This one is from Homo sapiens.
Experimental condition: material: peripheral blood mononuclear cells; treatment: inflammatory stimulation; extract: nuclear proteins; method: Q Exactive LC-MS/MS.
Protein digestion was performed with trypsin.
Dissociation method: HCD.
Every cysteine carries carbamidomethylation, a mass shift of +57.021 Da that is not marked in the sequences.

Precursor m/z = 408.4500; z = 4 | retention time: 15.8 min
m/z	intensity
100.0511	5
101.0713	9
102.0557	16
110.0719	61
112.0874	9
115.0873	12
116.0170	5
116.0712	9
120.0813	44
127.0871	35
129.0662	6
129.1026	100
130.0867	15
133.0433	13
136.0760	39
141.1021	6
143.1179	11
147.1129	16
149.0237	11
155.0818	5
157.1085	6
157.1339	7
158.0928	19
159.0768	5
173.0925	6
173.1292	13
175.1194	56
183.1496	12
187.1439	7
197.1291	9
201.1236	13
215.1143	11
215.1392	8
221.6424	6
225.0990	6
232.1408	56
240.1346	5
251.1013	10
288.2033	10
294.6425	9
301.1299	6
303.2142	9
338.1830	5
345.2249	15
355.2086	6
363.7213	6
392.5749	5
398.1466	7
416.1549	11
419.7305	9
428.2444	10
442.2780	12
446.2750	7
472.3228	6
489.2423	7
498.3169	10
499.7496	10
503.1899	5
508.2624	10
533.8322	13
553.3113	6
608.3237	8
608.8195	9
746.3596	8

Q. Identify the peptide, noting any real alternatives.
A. DYHSLCERQPIGR, 0.99

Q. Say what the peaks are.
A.
y1 +R: 175.1194
y2 +G: 232.1408
y3 +I: 345.2249
y4 +P: 442.2780
y4^2: 221.6424
y6^2 +RQ: 363.7213
y7^2 +E: 428.2444
y8^2 +C: 508.2624
y10^2 +SL: 608.3237
b3 +DYH: 416.1549
b4 +S: 503.1899
y1-H2O: 157.1085
y1-NH3: 158.0928
y2-NH3: 215.1143
y5-NH3: 553.3113
y6-NH3^2: 355.2086
y7-NH3^2: 419.7305
y8-NH3^2: 499.7496
b3-H2O: 398.1466
a2: 251.1013
internal SL-CO: 173.1292
internal SL: 201.1236
internal HS: 225.0990
internal YH: 301.1299
internal HSL: 338.1830
imm Q: 101.0713
imm E: 102.0557
imm H: 110.0719
imm R-NH3: 112.0874
imm C(cam): 133.0433
imm Y: 136.0760

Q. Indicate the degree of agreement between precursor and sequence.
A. Taking 408.4493 as the calculated m/z, the error equals +1.7 ppm.

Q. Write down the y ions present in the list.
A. y1, y2, y3, y4, y6, y7, y8 and y10.